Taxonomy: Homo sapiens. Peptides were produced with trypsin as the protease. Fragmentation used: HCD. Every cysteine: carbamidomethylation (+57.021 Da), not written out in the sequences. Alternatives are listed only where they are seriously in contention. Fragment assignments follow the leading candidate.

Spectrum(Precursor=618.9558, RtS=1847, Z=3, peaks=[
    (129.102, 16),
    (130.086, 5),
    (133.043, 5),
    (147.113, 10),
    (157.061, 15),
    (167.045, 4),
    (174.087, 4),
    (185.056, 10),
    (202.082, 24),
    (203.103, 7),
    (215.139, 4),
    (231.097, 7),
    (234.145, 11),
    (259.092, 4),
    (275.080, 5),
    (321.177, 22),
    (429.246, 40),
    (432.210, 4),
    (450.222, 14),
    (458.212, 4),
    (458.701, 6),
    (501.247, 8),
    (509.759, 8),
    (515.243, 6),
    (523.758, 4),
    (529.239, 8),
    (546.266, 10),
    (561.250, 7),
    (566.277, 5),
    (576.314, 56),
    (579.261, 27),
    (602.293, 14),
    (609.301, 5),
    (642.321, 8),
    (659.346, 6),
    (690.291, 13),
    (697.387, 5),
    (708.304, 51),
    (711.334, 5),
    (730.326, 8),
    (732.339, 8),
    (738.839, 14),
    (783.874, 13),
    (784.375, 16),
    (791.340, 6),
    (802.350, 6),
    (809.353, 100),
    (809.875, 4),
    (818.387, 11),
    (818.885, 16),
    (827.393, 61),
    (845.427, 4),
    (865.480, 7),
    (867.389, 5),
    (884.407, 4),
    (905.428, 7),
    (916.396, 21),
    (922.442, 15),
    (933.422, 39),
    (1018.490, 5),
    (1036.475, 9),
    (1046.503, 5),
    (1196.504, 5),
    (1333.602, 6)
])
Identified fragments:
ion	m/z
y1	147.113
y2	234.145
y3	321.177
y4	450.222
y5	579.261
y6	708.304
y7	809.353
y8	922.442
y9	1036.475
y10	1196.504
y13 2+	783.874
y14 2+	827.393
y15 2+	884.407
b2	202.082
b5	546.266
b6	659.346
b8	933.422
b9	1046.503
b9 2+	523.758
y1-H2O	129.102
y1-NH3	130.086
y4-H2O	432.210
y5-H2O	561.250
y6-H2O	690.291
y7-H2O	791.340
y14-H2O 2+	818.387
y14-NH3 2+	818.885
b2-NH3	185.056
b5-NH3	529.239
b6-NH3	642.321
b7-NH3	802.350
b8-NH3	916.396
b8-H2O 2+	458.212
b8-NH3 2+	458.701
b9-NH3 2+	515.243
a2	174.087
a8	905.428
internal TE-CO	203.103
internal LT	215.139
internal TE	231.097
internal EE	259.092
internal CN	275.080
internal ICNL	501.247
imm(C(cam))	133.043
y13 2+ isotope	784.375
Peptide call: SNSTRICNLTEEESSK
Match probability: 99%
Next best: none
Modifications: only the fixed ones
Molecular formula: C72H123N23O32S
Error: +1.6 ppm
Explained intensity: 75%